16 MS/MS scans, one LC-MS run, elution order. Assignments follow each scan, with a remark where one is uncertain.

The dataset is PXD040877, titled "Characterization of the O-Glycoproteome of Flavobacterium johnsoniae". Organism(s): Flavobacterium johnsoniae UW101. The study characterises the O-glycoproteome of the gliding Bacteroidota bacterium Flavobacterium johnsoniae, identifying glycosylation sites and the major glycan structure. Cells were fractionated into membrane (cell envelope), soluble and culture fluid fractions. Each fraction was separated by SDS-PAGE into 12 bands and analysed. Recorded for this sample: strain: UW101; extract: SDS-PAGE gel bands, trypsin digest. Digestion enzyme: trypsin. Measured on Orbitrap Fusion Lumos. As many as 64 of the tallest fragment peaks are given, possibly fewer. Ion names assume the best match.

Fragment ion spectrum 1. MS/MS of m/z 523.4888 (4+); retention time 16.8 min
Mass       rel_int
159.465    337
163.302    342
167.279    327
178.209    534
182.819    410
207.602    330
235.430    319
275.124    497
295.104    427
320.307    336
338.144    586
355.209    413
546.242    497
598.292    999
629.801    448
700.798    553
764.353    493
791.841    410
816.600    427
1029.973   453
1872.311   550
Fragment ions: 355.209 is y3 +HAK, 598.292 is y6 +GGE, 629.801 is y11++, 275.124 is b2 +HH, 546.242 is b5 +EAA, 338.144 is b6++ +E, 764.353 is y14-H2O++
Peptide call: HHEAAEASHEEHKGGEHAK
Match confidence: 0.90
Alternatives: -
PTMs: none | Matched intensity: 41%

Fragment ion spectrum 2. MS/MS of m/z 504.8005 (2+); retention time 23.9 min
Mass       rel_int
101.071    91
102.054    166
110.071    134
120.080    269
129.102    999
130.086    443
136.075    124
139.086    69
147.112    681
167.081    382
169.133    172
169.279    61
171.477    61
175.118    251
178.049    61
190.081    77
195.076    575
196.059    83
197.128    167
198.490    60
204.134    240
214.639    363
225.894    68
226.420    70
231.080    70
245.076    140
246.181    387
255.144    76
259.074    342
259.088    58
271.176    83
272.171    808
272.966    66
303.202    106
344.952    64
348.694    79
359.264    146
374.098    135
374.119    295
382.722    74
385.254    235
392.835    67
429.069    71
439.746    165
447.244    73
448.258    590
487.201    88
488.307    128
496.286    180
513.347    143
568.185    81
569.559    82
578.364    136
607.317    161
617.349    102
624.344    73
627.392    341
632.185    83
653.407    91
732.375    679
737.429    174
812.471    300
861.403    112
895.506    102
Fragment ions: none made
Peptide call: unassigned

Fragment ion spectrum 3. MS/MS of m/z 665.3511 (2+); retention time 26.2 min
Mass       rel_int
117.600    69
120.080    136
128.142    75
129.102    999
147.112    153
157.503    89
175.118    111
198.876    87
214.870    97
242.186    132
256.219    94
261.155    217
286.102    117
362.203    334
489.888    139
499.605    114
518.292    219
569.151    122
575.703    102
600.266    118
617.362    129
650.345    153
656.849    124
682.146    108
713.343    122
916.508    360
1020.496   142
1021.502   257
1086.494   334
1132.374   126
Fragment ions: 147.112 is y1 +K, 261.155 is y3 +GG, 362.203 is y4 +T, 518.292 is y6 +GV, 617.362 is y7 +V, 916.508 is y10 +GEL, 286.102 is b3 +[Delta:H(2)C(2)]-SGD, 600.266 is b6 +KGE, 713.343 is b7 +L, 129.102 is y1-H2O, 656.849 is precursor-NH3++
Peptide call: [Delta:H(2)C(2)]-SGDKGELVGVTGGK
Match confidence: 0.85
Alternatives: -
PTMs: an acetaldehyde adduct on the N-terminus | Matched intensity: 54%

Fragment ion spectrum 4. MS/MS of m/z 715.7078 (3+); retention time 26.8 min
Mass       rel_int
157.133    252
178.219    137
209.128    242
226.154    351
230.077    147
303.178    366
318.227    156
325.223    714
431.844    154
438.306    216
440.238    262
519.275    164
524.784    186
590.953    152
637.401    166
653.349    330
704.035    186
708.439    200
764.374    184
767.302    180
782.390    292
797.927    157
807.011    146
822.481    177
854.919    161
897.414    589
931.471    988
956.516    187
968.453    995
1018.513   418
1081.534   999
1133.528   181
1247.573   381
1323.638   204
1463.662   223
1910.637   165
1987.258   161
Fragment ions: 303.178 is y3 +GAR, 440.238 is y4 +H, 653.349 is y6 +NV, 782.390 is y7 +E, 897.414 is y8 +D, 968.453 is y9 +A, 1081.534 is y10 +L, 1323.638 is y12 +NQ, 226.154 is b2 +[Delta:H(2)C(2)]-AK, 325.223 is b3 +V, 438.306 is b4 +I, 637.401 is b7 +AGA, 708.439 is b8 +A, 822.481 is b9 +N, 764.374 is y7-H2O, 209.128 is b2-NH3
Peptide call: [Delta:H(2)C(2)]-AKVIAGAANNQLADENVHGAR
Match confidence: 0.90
Alternatives: -
PTMs: an acetaldehyde adduct on the N-terminus | Matched intensity: 56%

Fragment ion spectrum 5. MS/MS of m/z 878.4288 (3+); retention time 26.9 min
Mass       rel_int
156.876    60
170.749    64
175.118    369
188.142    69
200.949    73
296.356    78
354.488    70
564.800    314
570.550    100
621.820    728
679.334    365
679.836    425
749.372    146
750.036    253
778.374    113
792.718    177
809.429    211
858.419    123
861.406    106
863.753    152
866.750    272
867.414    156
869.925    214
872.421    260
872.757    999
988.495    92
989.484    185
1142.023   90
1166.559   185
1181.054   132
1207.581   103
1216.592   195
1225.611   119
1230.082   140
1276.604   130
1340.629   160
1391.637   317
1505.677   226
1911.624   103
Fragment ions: 175.118 is y1 +R, 809.429 is y6, 564.800 is y8++ +YR, 621.820 is y9++ +N, 679.334 is y10++ +N[Deamidated], 869.925 is y13++ +PFH, 792.718 is y19+++, 1276.604 is b11, 1391.637 is b12 +N[Deamidated], 1505.677 is b13 +N, 1230.082 is b20++, 1225.611 is y9-NH3, 1340.629 is y10-NH3, 861.406 is y13-NH3++, 872.421 is precursor-H2O+++, 872.757 is precursor-NH3+++, 679.836 is y10++ M+1
Peptide call: KEEGGRHTPFHN[Deamidated]NYRPQFYVR
Match confidence: 0.85
Alternatives: -
PTMs: deamidation on N12 | Matched intensity: 65%

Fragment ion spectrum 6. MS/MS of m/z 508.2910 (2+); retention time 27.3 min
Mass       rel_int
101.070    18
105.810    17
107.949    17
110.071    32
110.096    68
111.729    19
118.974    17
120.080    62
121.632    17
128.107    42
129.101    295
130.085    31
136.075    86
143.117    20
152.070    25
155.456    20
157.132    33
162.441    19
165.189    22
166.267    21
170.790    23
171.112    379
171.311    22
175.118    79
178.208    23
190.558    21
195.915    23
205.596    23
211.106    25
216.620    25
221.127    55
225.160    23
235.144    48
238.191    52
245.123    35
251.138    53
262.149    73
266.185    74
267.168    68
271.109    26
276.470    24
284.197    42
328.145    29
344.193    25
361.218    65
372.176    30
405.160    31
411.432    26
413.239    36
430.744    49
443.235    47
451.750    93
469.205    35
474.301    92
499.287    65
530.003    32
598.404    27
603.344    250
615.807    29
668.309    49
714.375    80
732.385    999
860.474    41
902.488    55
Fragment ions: 175.118 is y1 +R, 262.149 is y2 +S, 361.218 is y3 +V, 474.301 is y4 +I, 603.344 is y5 +E, 732.385 is y6 +E, 860.474 is y7 +K, 430.744 is y7++, 284.197 is b2 +[Acetyl]-LK, 413.239 is b3 +E, 245.123 is y2-NH3, 344.193 is y3-NH3, 714.375 is y6-H2O, 266.185 is b2-H2O, 267.168 is b2-NH3, 128.107 is a1, 499.287 is precursor-H2O++, 372.176 is int(EEI)
Peptide call: [Acetyl]-LKEEIVSR
Match confidence: 0.85
Alternatives: LK[Acetyl]EEIVSR (0.05)
Positional isomers that this scan does not fully resolve.
PTMs: acetylation on the N-terminus | Matched intensity: 50%

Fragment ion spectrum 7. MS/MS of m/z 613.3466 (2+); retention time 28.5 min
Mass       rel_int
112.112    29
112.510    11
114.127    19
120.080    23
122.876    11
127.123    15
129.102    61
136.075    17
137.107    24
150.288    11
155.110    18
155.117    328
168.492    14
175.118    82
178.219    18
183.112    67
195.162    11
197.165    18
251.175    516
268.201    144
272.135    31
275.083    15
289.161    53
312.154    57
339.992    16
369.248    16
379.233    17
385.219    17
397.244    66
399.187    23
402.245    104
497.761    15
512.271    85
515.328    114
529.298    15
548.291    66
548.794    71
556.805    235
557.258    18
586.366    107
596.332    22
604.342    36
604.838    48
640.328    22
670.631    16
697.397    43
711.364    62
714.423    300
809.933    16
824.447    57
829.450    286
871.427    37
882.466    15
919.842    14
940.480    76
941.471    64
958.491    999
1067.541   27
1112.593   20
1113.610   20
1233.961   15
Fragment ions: none made
Peptide call: no peptide assigned

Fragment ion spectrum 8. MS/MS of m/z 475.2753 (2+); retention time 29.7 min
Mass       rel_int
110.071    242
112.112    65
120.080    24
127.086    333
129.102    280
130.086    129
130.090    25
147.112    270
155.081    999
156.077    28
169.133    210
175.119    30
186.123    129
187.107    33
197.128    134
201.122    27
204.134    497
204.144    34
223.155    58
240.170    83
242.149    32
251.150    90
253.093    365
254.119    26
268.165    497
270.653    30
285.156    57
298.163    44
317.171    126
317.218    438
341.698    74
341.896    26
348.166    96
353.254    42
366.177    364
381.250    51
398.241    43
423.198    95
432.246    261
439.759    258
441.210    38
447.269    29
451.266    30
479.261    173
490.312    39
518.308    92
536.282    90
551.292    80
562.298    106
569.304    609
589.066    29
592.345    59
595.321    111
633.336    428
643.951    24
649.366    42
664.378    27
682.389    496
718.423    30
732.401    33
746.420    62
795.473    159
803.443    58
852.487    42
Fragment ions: 147.112 is y1 +K, 204.134 is y2 +G, 317.218 is y3 +I, 432.246 is y4 +D, 569.304 is y5 +H, 285.156 is y5++, 682.389 is y6 +L, 341.698 is y6++, 795.473 is y7 +L, 398.241 is y7++, 852.487 is y8 +G, 155.081 is b2 +[Delta:H(2)C(2)]-AG, 268.165 is b3 +L, 381.250 is b4 +L, 518.308 is b5 +H, 633.336 is b6 +D, 317.171 is b6++, 746.420 is b7 +I, 803.443 is b8 +G, 129.102 is y1-H2O, 130.086 is y1-NH3, 186.123 is y2-H2O, 187.107 is y2-NH3, 551.292 is y5-H2O, 664.378 is y6-H2O, 127.086 is a2, 240.170 is a3, 353.254 is a4, 490.312 is a5, 718.423 is a7, 223.155 is int(LH-CO), 251.150 is int(LH), 253.093 is int(HD), 366.177 is int(LHD), 423.198 is int(HDIG), 479.261 is int(LLHD), 110.071 is imm(H)
Peptide call: [Delta:H(2)C(2)]-AGLLHDIGK
Match confidence: 0.85
Alternatives: -
PTMs: an acetaldehyde adduct on the N-terminus | Matched intensity: 82%

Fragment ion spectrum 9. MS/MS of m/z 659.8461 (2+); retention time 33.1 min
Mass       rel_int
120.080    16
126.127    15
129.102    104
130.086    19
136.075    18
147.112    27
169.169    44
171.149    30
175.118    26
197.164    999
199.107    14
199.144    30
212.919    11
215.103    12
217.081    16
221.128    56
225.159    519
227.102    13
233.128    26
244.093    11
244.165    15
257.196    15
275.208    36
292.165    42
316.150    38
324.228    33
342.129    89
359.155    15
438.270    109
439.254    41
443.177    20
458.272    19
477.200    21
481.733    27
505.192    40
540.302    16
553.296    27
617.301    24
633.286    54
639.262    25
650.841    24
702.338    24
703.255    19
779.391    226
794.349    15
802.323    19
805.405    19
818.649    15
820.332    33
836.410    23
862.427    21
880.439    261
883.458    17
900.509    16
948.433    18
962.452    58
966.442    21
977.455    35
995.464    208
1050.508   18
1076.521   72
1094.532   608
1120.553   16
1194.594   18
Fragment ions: 147.112 is y1 +K, 275.208 is y2 +K, 438.270 is y3 +Y, 553.296 is y4 +D, 779.391 is y6 +PE, 880.439 is y7 +T, 995.464 is y8 +D, 1094.532 is y9 +V, 225.159 is b2 +[Delta:H(2)C(2)]-VV, 324.228 is b3 +V, 439.254 is b4 +D, 540.302 is b5 +T, 129.102 is y1-H2O, 130.086 is y1-NH3, 257.196 is y2-H2O, 862.427 is y7-H2O, 977.455 is y8-H2O, 1076.521 is y9-H2O, 197.164 is a2, 650.841 is precursor-H2O++, 171.149 is int(VV-CO), 199.107 is int(TP), 199.144 is int(VV), 215.103 is int(VD), 217.081 is int(DT), 227.102 is int(PE), 292.165 is int(YK), 316.150 is int(VDT), 342.129 is int(PED), 443.177 is int(DTPE), 505.192 is int(PEDY), 633.286 is int(PEDYK), 136.075 is imm(Y)
Peptide call: [Delta:H(2)C(2)]-VVVDTPEDYKK
Match confidence: 0.70
Alternatives: -

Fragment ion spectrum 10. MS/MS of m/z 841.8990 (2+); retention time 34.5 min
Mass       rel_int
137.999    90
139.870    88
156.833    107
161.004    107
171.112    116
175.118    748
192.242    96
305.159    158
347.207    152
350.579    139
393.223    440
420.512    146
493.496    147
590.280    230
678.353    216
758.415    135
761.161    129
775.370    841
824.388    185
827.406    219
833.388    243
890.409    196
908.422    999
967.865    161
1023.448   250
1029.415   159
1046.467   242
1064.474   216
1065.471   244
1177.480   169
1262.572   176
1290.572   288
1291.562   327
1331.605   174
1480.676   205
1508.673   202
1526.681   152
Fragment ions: 175.118 is y1 +R, 393.223 is y3 +AF, 908.422 is y7, 1023.448 is y8 +D, 590.280 is y9++ +R, 171.112 is b2 +IG, 775.370 is b7, 1064.474 is b9 +W[Oxidation]S, 1290.572 is b11 +PE, 1508.673 is b13 +AF, 305.159 is y2-NH3, 890.409 is y7-H2O, 1291.562 is y10-NH3, 1046.467 is b9-H2O, 1262.572 is a11, 1480.676 is a13, 833.388 is precursor-NH3++, 1065.471 is b9 M+1
Peptide call: IGGFERDW[Oxidation]SPEAFR
Match confidence: 0.75
Alternatives: -

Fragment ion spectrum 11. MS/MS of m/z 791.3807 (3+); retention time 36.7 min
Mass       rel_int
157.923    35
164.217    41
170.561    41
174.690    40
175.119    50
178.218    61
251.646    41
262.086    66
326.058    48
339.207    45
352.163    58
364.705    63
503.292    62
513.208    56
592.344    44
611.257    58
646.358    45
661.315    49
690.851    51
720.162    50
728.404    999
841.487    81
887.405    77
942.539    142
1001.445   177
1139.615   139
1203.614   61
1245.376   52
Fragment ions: 175.119 is y1 +R, 503.292 is y4 +TNL, 728.404 is y6 +PQ, 364.705 is y6++, 841.487 is y7 +I, 942.539 is y8 +T, 1203.614 is y10 +NM[Oxidation], 611.257 is b5, 887.405 is b7 +YI, 1001.445 is b8 +N, 1139.615 is y10-CH4SO, 262.086 is int(NM[Oxidation]), 352.163 is int(HVD)
Peptide call: GW[Oxidation]HVDYINPANM[Oxidation]TIPQTNLR
Match confidence: 0.35
Alternatives: -

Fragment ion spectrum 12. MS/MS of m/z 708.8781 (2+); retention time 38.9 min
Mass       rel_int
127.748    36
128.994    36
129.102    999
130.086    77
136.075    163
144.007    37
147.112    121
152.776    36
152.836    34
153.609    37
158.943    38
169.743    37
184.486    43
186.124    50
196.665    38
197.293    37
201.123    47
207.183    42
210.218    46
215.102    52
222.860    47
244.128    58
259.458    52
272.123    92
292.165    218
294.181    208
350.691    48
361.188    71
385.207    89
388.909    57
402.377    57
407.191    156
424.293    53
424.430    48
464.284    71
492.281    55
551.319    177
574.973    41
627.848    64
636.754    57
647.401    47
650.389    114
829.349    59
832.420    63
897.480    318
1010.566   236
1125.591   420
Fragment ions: 147.112 is y1 +K, 294.181 is y2 +F, 464.284 is y4 +GI, 551.319 is y5 +S, 650.389 is y6 +V, 897.480 is y8 +GW[Trp->Kynurenin], 1010.566 is y9 +I, 1125.591 is y10 +D, 292.165 is b2 +YK, 407.191 is b3 +D, 129.102 is y1-H2O, 130.086 is y1-NH3, 244.128 is int(KD), 361.188 is int(IGW[Trp->Kynurenin]), 136.075 is imm(Y)
Peptide call: YKDIGW[Trp->Kynurenin]VSGIFK
Match confidence: 0.90
Alternatives: -
PTMs: oxidation to kynurenine on W6 | Matched intensity: 68%

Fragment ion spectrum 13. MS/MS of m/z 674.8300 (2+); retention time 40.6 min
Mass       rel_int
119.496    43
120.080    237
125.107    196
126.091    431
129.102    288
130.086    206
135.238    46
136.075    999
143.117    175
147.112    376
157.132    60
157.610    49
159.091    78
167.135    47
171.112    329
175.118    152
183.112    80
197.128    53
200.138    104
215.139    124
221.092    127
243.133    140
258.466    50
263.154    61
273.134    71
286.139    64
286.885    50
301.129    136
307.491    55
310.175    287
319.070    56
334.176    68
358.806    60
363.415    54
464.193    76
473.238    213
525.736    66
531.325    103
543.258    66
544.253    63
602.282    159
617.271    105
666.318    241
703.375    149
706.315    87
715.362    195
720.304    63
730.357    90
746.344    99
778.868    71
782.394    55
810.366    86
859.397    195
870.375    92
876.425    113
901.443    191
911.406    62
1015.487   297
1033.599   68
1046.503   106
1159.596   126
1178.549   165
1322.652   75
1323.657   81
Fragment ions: 147.112 is y1 +K, 310.175 is y2 +Y, 473.238 is y3 +Y, 602.282 is y4 +E, 715.362 is y5 +L, 901.443 is y6 +W, 1015.487 is y7 +N, 1178.549 is y8 +Y, 171.112 is b1 +[Acetyl]-K, 334.176 is b2 +Y, 876.425 is b6, 129.102 is y1-H2O, 130.086 is y1-NH3, 617.271 is b4-NH3, 730.357 is b5-NH3, 859.397 is b6-NH3, 143.117 is a1, 666.318 is precursor-NH3++, 215.139 is int(LE-CO), 243.133 is int(LE), 273.134 is int(NW-CO), 301.129 is int(NW), 464.193 is int(YNW), 543.258 is int(NWLE), 136.075 is imm(Y), 159.091 is imm(W)
Peptide call: [Acetyl]-KYNWLEYYK
Match confidence: 0.90
Alternatives: -
PTMs: acetylation on the N-terminus | Matched intensity: 60%

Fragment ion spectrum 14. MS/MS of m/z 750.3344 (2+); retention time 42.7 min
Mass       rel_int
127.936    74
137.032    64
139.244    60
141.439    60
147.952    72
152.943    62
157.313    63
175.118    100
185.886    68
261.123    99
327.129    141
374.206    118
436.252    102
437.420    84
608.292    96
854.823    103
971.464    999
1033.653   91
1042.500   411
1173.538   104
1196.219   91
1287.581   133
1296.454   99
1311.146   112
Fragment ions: 175.118 is y1 +R, 971.464 is y7, 1042.500 is y8 +A, 1173.538 is y9 +M, 1287.581 is y10 +N, 327.129 is b3 +DPN, 261.123 is int(PY), 374.206 is int(PYI)
Peptide call: DPNMAPYIYMER
Match confidence: 0.90
Alternatives: -
PTMs: none | Matched intensity: 62%

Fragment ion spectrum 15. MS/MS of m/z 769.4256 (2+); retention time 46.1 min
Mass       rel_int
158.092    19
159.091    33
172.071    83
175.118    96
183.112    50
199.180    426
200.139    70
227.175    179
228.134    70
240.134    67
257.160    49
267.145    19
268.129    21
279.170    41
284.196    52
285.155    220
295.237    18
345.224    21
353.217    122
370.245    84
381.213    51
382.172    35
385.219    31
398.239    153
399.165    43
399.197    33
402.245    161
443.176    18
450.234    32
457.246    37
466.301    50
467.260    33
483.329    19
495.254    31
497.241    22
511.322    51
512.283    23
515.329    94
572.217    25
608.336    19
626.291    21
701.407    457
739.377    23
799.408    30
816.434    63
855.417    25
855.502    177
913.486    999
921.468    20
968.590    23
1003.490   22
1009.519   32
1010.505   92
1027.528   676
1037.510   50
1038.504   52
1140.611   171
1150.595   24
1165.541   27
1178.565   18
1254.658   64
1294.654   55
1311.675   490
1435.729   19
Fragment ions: 175.118 is y1 +R, 345.224 is y3 +GI, 402.245 is y4 +G, 515.329 is y5 +I, 701.407 is y6 +W, 816.434 is y7 +D, 913.486 is y8 +P, 457.246 is y8++, 1027.528 is y9 +N, 1140.611 is y10 +I, 1254.658 is y11 +N, 1311.675 is y12 +G, 227.175 is b2 +II, 284.196 is b3 +G, 398.239 is b4 +N, 511.322 is b5 +I, 158.092 is y1-NH3, 385.219 is y4-NH3, 799.408 is y7-NH3, 1009.519 is y9-H2O, 1010.505 is y9-NH3, 1294.654 is y12-NH3, 381.213 is b4-NH3, 608.336 is b6-NH3, 199.180 is a2, 370.245 is a4, 483.329 is a5, 172.071 is int(GN), 200.139 is int(NI-CO), 228.134 is int(NI), 285.155 is int(IGN), 399.165 is int(PDW), 399.197 is int(GNIN), 626.291 is int(PDWIGG), 159.091 is imm(W)
Peptide call: IIGNINPDWIGGIR
Match confidence: 0.99
Alternatives: -
PTMs: none | Matched intensity: 82%

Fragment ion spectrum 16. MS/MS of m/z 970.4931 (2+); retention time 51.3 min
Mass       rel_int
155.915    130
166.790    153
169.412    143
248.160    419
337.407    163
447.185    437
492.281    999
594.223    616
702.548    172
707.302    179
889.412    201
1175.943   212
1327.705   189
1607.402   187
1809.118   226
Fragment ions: 248.160 is y2 +TK, 492.281 is y4 +PF, 447.185 is b4, 594.223 is b5 +M[Oxidation], 707.302 is b6 +I, 889.412 is b8-H2O
Peptide call: [Delta:H(2)C(2)]-TGFDM[Oxidation]IVTGSGQVIPFTK
Match confidence: 0.40
Alternatives: -